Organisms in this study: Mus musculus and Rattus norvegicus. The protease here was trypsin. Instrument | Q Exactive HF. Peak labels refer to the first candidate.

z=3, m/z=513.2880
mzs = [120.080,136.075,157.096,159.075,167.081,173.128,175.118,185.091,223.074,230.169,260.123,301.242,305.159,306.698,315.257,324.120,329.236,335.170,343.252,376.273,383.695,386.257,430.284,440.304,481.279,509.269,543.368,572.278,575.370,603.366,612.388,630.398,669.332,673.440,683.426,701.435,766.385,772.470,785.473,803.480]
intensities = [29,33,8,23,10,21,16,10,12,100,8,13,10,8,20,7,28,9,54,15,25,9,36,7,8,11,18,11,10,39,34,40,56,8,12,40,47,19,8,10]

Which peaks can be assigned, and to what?
175.12 is y1 +R; 572.28 is y4 +SYF; 669.33 is y5 +P; 335.17 is y5(2+); 766.39 is y6 +P; 383.70 is y6(2+); 329.24 is b1 +[TMT6plex]-V; 430.28 is b2 +T; 543.37 is b3 +L; 630.40 is b4 +S; 701.44 is b5 +A; 772.47 is b6 +A; 305.16 is y2-17; 612.39 is b4-18; 683.43 is b5-18; 301.24 is a1; 673.44 is a5; 157.10 is PS-28 internal; 159.08 is SA internal; 167.08 is PS-18 internal; 185.09 is PS internal; 120.08 is immonium F; 136.08 is immonium Y; 230.17 is cleaved tag

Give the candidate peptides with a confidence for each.
[TMT6plex]-VTLSAAPPSYFR (almost certain)

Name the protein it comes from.
Spondin-1 (Spon1, Q8VCC9, Mus musculus), residues 80 to 91; the same sequence is also encoded elsewhere (other genes: 3).

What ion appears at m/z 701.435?
You are looking at b5 at m/z 701.435, which corresponds to the first 5 residues (VTLSA), charge 1+.